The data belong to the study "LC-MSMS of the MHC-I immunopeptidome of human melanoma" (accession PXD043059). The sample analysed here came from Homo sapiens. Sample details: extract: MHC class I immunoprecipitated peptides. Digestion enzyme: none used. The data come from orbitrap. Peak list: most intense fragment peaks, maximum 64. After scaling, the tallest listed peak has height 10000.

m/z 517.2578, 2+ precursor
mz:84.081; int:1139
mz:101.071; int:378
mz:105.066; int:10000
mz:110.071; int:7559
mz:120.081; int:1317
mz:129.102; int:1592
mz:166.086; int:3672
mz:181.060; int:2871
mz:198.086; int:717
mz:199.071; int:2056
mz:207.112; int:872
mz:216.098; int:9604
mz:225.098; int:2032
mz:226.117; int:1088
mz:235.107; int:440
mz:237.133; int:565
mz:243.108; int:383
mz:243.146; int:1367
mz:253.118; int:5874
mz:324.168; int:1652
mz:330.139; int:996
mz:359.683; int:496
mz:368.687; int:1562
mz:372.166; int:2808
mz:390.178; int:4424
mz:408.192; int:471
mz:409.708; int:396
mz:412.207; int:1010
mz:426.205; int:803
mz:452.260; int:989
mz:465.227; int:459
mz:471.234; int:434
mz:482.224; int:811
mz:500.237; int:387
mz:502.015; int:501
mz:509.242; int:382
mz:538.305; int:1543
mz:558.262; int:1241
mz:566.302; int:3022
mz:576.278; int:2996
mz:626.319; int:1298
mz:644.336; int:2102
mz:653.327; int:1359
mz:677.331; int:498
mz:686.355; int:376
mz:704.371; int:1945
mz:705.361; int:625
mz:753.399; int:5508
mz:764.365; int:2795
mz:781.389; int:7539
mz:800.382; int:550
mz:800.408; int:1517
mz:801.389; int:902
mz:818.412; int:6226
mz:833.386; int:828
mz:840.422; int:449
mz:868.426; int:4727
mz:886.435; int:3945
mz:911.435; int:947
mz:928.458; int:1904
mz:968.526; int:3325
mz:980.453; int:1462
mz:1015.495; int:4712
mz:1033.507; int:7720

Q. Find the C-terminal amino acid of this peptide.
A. That is phenylalanine (F).

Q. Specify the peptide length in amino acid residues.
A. 9 residues long.

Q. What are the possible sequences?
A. SQNKSVHSF, 0.99

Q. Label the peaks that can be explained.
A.
216.098  b2
1033.507  prec
110.071  immonium H
781.389  b7
818.412  y7
253.118  y2
753.399  a7
868.426  b8
390.178  y3
166.086  y1
576.278  y5
372.166  y3-H2O
764.365  b7-NH3
644.336  b6
199.071  b2-NH3
225.098  HS internal
704.371  y6
928.458  y8-H2O
324.168  SVH internal
800.408  y7-H2O
243.146  NK internal
120.081  immonium F
626.319  b6-H2O
558.262  y5-H2O
84.081  immonium K-NH3
330.139  b3
452.260  KSVH internal
801.389  y7-NH3
426.205  b8-NH3(2+)
198.086  b2-H2O
237.133  VH internal
465.227  y8-NH3(2+)
235.107  y2-H2O
471.234  y4-H2O
409.708  y7(2+)
243.108  QN internal
101.071  immonium Q
686.355  y6-H2O

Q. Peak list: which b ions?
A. b2, b3, b6, b7 and b8.

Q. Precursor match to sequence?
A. Calculated m/z: 517.2567; error: +2.1 ppm.

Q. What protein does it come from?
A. Integral membrane protein GPR137B (GPR137B, O60478), residues 261 to 269.